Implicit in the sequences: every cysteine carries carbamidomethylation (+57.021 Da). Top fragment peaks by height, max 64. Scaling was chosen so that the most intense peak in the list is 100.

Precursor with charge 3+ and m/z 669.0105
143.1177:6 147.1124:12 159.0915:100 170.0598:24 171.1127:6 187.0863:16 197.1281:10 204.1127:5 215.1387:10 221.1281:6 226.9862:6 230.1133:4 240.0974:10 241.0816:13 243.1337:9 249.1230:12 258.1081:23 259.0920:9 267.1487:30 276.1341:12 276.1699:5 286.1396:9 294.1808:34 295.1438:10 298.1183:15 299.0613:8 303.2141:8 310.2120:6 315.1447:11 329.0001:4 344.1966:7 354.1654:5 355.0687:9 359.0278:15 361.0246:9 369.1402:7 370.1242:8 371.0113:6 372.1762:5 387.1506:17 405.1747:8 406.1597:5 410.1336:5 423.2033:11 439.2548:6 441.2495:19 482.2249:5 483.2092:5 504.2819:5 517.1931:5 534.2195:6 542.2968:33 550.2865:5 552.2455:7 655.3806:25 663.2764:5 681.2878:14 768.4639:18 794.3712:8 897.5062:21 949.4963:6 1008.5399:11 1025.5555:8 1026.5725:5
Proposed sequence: FFQEEIWQEIITFFK
Reliability: high
Mods: none
Molecular formula: C100H137N19O25
Calculated mass: 2004.0033 Da
Precursor mass error: +3.2 ppm
Backbone bonds with an ion: 12 of 14
Residues the ladder does not order: W7-Q8
Ions assigned: y1 = 147.1124, y2 = 294.1808, y3 = 441.2495, y3^2 = 221.1281, y4 = 542.2968, y5 = 655.3806, y6 = 768.4639, y7 = 897.5062, b2 = 295.1438, b3 = 423.2033, b4 = 552.2455, b5 = 681.2878, b6 = 794.3712, y2-H2O = 276.1699, y8-NH3 = 1008.5399, y8-H2O^2 = 504.2819, b5-H2O = 663.2764, a2 = 267.1487, int. IT-H2O = 197.1281, int. IT = 215.1387, int. QE-CO = 230.1133, int. QE-H2O = 240.0974, int. EE-H2O = 241.0816, int. EI = 243.1337, int. TF = 249.1230, int. QE = 258.1081, int. EE = 259.0920, int. FQ = 276.1341, int. WQ = 315.1447, int. EEI-H2O = 354.1654, int. QEE-H2O = 369.1402, int. EEI = 372.1762, int. QEE = 387.1506, int. FQE = 405.1747, int. FQEE = 534.2195, Imm-W = 159.0915

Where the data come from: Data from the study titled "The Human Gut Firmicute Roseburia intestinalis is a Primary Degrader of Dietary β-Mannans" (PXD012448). Organism(s): Roseburia intestinalis L1-82. Recorded for this sample: strain: L1-82; genome: PRJNA30005; medium: YCFA with 0.5% glucose; time: mid-exponential phase. Digestion of the proteins employed trypsin. Instrument and fragmentation method: Q Exactive, HCD.